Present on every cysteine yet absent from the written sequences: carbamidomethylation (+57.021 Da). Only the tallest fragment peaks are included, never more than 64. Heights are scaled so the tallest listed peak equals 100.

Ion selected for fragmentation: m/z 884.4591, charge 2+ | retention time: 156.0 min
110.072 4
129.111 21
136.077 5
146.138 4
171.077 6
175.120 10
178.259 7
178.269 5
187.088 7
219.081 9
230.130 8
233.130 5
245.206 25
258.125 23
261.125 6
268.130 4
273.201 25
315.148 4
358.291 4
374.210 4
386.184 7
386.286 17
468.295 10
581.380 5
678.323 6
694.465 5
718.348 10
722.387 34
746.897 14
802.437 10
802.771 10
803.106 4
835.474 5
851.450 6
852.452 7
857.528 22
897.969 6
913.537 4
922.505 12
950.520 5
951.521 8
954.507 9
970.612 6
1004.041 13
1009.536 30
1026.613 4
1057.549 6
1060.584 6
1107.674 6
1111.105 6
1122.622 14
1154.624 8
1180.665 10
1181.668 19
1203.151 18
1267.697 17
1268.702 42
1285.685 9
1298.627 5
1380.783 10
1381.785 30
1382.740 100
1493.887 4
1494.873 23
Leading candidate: AWQPYLSSIPSSYLR (confident, 99%)
Modified residues: none; Mass error: +2.5 ppm; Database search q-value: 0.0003; Protein: Lipopolysaccharide biosynthesis protein (nlpE2, Q2KC52); Position in protein: 424-438
Fragment assignments: y12 = 1382.740, y6 = 722.387, y9 = 1009.536, b2 = 258.125, y10 = 1122.622, y13-H2O^2 = 746.897, y8 = 922.505, y1 = 175.120, y11 = 1285.685, a2 = 230.130, b3 = 386.184, y7 = 835.474, Y immonium = 136.077, PYL internal = 374.210

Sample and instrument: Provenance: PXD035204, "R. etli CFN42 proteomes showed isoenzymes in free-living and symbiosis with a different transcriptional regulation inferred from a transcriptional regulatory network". The sample was taken from Rhizobium etli CFN 42. Sample conditions: strain: CFN42; material: bacteroids from root nodules; setting: symbiosis with Phaseolus vulgaris; time: 18 days post-inoculation. The peptides come from proteins digested with trypsin. Fragmentation: HCD; instrument: LTQ.